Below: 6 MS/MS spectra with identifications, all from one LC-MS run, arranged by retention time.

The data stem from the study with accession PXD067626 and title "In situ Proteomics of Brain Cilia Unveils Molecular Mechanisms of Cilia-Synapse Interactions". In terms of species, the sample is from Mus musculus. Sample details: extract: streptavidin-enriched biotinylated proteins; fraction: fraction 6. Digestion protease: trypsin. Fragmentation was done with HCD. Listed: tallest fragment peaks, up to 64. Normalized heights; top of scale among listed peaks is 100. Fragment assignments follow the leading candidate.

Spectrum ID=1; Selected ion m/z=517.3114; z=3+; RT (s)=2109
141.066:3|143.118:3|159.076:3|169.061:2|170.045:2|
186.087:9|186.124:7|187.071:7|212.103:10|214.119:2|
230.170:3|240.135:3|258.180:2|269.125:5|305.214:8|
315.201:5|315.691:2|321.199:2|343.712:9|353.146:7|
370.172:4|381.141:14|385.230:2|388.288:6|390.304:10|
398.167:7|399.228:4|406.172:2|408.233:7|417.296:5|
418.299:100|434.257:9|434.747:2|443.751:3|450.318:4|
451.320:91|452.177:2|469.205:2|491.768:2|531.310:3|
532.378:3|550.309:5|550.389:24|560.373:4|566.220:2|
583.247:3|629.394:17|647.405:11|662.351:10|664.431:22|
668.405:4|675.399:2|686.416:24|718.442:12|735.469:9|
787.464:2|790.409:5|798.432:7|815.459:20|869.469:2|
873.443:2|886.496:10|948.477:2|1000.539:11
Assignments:
| m/z | ion |
|---|---|
| 451.320 | y1 +K(tmtpro) |
| 550.389 | y2 +V |
| 664.431 | y3 +N |
| 735.469 | y4 +A |
| 418.299 | b1 +(tmtpro)-I |
| 629.394 | b3 +PN |
| 686.416 | b4 +G |
| 815.459 | b5 +E |
| 886.496 | b6 +A |
| 1000.539 | b7 +N |
| 532.378 | y2-H2O |
| 647.405 | y3-NH3 |
| 718.442 | y4-NH3 |
| 668.405 | b4-H2O |
| 798.432 | b5-NH3 |
| 869.469 | b6-NH3 |
| 390.304 | a1 |
| 787.464 | a5 |
| 159.076 | int. GE-CO |
| 169.061 | int. GE-H2O |
| 186.087 | int. AN |
| 186.124 | int. NV-CO |
| 187.071 | int. GE |
| 212.103 | int. PN |
| 214.119 | int. NV |
| 269.125 | int. PNG |
| 398.167 | int. PNGE |
| 469.205 | int. PNGEA |
| 583.247 | int. PNGEAN |
| 305.214 | tag ion |
Best match: (tmtpro)-IPNGEANVK(tmtpro), 0.99
Bonds covered: 7 of 8
Protein: Serine/threonine-protein kinase STK11 (Stk11, Q9WTK7)
Organism: Mus musculus
Order not shown by the fragments: P2-N3

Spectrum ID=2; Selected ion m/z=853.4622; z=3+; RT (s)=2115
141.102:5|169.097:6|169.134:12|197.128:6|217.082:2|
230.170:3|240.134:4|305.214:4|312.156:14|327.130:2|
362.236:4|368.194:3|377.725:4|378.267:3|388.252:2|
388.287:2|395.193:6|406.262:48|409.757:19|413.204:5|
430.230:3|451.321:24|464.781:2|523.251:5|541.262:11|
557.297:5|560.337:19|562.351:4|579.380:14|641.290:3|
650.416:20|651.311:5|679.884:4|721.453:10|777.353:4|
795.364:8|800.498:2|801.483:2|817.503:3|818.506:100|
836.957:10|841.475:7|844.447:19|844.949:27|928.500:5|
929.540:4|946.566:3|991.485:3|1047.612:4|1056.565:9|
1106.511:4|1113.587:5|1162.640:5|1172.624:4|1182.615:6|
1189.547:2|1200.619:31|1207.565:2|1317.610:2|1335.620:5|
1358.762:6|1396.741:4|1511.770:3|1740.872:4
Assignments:
| m/z | ion |
|---|---|
| 451.321 | y1 +K(tmtpro) |
| 579.380 | y2 +Q |
| 650.416 | y3 +A |
| 721.453 | y4 +A |
| 818.506 | y5 +P |
| 409.757 | y5++ |
| 946.566 | y6 +Q |
| 1047.612 | y7 +T |
| 1162.640 | y8 +D |
| 1358.762 | y10 +PV |
| 679.884 | y10++ |
| 406.262 | b1 +(tmtpro)-T |
| 560.337 | b3 +PG |
| 841.475 | b6 +PPS |
| 928.500 | b7 +S |
| 1056.565 | b8 +Q |
| 1113.587 | b9 +G |
| 1200.619 | b10 +S |
| 1396.741 | b12 +PV |
| 1511.770 | b13 +D |
| 1740.872 | b15 +TQ |
| 562.351 | y2-NH3 |
| 801.483 | y5-NH3 |
| 929.540 | y6-NH3 |
| 1182.615 | b10-H2O |
| 378.267 | a1 |
| 1172.624 | a10 |
| 141.102 | int. PA-CO |
| 169.097 | int. PA |
| 169.134 | int. PV-CO |
| 197.128 | int. PV |
| 217.082 | int. DT |
| 240.134 | int. PAA |
| 312.156 | int. PVD |
| 368.194 | int. QPAA |
| 413.204 | int. PVDT |
| 523.251 | int. PGPPSS |
| 541.262 | int. PVDTQ |
| 305.214 | tag ion |
Best match: (tmtpro)-TPGPPSSQGSPVDTQPAAQK(tmtpro), 0.99
Bonds covered: 15 of 19
Protein: Synaptojanin-1 (Synj1, Q8CHC4)
Organism: Mus musculus
Order not shown by the fragments: P2-G3, P4-S6, P11-V12

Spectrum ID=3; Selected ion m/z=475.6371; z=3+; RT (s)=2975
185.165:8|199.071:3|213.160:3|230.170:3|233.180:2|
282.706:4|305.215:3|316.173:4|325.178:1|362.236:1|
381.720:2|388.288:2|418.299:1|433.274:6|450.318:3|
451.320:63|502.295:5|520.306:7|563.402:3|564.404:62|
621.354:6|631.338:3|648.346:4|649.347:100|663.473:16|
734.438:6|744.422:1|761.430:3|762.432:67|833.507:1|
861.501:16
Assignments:
| m/z | ion |
|---|---|
| 451.320 | y1 +K(tmtpro) |
| 564.404 | y2 +L |
| 282.706 | y2++ |
| 663.473 | y3 +V |
| 362.236 | b1 +(tmtpro)-G |
| 433.274 | b2 +A |
| 520.306 | b3 +S |
| 649.347 | b4 +E |
| 762.432 | b5 +I |
| 861.501 | b6 +V |
| 502.295 | b3-H2O |
| 631.338 | b4-H2O |
| 744.422 | b5-H2O |
| 621.354 | a4 |
| 734.438 | a5 |
| 833.507 | a6 |
| 185.165 | int. IV-CO |
| 213.160 | int. IV |
| 305.215 | tag ion |
Best match: (tmtpro)-GASEIVLK(tmtpro), 0.99
Bonds covered: 7 of 7
Protein: Plasma membrane calcium-transporting ATPase 2 (Atp2b2, Q9R0K7)
Organism: Mus musculus
Order not shown by the fragments: none

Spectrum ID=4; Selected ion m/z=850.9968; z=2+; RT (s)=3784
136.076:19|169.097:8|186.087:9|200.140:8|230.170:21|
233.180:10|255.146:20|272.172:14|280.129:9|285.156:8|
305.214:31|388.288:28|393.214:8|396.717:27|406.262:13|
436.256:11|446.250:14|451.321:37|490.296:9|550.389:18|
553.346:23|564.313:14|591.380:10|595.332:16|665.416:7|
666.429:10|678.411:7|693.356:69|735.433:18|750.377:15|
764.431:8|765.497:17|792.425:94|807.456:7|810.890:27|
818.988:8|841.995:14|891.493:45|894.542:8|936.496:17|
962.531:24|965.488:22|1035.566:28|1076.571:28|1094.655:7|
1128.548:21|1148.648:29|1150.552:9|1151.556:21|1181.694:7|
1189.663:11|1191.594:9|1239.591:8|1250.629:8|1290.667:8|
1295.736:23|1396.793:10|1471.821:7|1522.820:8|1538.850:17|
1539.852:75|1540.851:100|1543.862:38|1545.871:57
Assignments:
| m/z | ion |
|---|---|
| 272.172 | y2 +PR |
| 553.346 | y5 +PAL |
| 666.429 | y6 +I |
| 765.497 | y7 +V |
| 894.542 | y8 +E |
| 1094.655 | y10 +TV |
| 1181.694 | y11 +S |
| 1295.736 | y13 +GG |
| 406.262 | b1 +(tmtpro)-T |
| 807.456 | b6 |
| 936.496 | b7 +E |
| 1035.566 | b8 +V |
| 1148.648 | b9 +I |
| 255.146 | y2-NH3 |
| 841.995 | parent-H2O++ |
| 305.214 | tag ion |
Best match: (tmtpro)-TGGSTVEVIPALPR, 0.99
Bonds covered: 8 of 13
Protein: Trafficking protein particle complex subunit 9 (Trappc9, Q3U0M1)
Organism: Mus musculus
Order not shown by the fragments: T5-V6, P10-L12, P13-R14

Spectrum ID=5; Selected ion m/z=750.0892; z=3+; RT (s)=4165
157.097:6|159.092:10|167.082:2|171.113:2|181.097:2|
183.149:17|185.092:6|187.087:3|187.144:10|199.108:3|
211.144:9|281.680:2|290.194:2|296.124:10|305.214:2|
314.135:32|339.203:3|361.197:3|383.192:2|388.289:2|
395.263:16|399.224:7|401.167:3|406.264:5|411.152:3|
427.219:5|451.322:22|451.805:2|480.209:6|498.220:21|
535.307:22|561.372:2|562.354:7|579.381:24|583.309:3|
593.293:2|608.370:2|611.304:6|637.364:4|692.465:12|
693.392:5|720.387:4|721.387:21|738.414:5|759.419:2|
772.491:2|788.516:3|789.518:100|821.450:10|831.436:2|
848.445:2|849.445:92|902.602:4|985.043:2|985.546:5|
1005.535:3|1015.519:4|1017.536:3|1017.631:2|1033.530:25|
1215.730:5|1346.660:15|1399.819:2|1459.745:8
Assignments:
| m/z | ion |
|---|---|
| 451.322 | y1 +K(tmtpro) |
| 579.381 | y2 +Q |
| 290.194 | y2++ |
| 692.465 | y3 +L |
| 789.518 | y4 +P |
| 395.263 | y4++ |
| 902.602 | y5 +I |
| 451.805 | y5++ |
| 1017.631 | y6 +D |
| 1215.730 | y8 +PT |
| 608.370 | y8++ |
| 1399.819 | y10 +PS |
| 406.264 | b1 +(tmtpro)-T |
| 535.307 | b2 +E |
| 721.387 | b3 +W |
| 849.445 | b4 +Q |
| 1033.530 | b6 +PS |
| 1346.660 | b9 +PTD |
| 1459.745 | b10 +I |
| 561.372 | y2-H2O |
| 562.354 | y2-NH3 |
| 281.680 | y2-NH3++ |
| 772.491 | y4-NH3 |
| 831.436 | b4-H2O |
| 1015.519 | b6-H2O |
| 693.392 | a3 |
| 821.450 | a4 |
| 1005.535 | a6 |
| 157.097 | int. PS-CO |
| 167.082 | int. PS-H2O |
| 171.113 | int. PT-CO |
| 181.097 | int. PT-H2O |
| 183.149 | int. IP-CO |
| 185.092 | int. PS |
| 199.108 | int. PT |
| 211.144 | int. IP |
| 296.124 | int. PTD-H2O |
| 314.135 | int. PTD |
| 339.203 | int. PLQ |
| 383.192 | int. PSPT |
| 401.167 | int. SPTD |
| 427.219 | int. PTDI |
| 498.220 | int. PSPTD |
| 611.304 | int. PSPTDI |
| 159.092 | imm. W |
| 305.214 | tag ion |
Best match: (tmtpro)-TEWQPSPTDIPLQK(tmtpro), 0.99
Bonds covered: 11 of 13
Protein: Ankyrin-2 (Ank2, Q8C8R3)
Organism: Mus musculus
Order not shown by the fragments: P5-S6, P7-T8

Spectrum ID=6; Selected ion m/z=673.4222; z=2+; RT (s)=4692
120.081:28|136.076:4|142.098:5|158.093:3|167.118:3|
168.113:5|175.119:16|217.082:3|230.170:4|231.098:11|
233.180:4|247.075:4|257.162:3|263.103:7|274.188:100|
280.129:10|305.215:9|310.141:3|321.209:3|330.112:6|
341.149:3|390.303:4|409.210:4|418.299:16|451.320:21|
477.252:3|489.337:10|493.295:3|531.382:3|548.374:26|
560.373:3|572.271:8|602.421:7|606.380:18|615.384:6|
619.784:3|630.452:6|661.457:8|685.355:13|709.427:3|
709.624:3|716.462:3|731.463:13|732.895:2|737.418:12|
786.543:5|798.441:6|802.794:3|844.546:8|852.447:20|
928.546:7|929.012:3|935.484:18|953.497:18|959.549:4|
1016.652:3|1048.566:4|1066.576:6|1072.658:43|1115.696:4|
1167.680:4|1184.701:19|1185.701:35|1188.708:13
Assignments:
| m/z | ion |
|---|---|
| 175.119 | y1 +R |
| 274.188 | y2 +V |
| 615.384 | y5 +LLD |
| 928.546 | y8 +AIE |
| 418.299 | b1 +(tmtpro)-I |
| 489.337 | b2 +A |
| 602.421 | b3 +I |
| 731.463 | b4 +E |
| 844.546 | b5 +L |
| 1072.658 | b7 +LD |
| 158.093 | y1-NH3 |
| 257.162 | y2-NH3 |
| 390.303 | a1 |
| 305.215 | tag ion |
Best match: (tmtpro)-IAIELLDVR, 0.99
Bonds covered: 7 of 8
Protein: FAST kinase domain-containing protein 1, mitochondrial (Fastkd1, Q6DI86)
Organism: Mus musculus
Order not shown by the fragments: L6-D7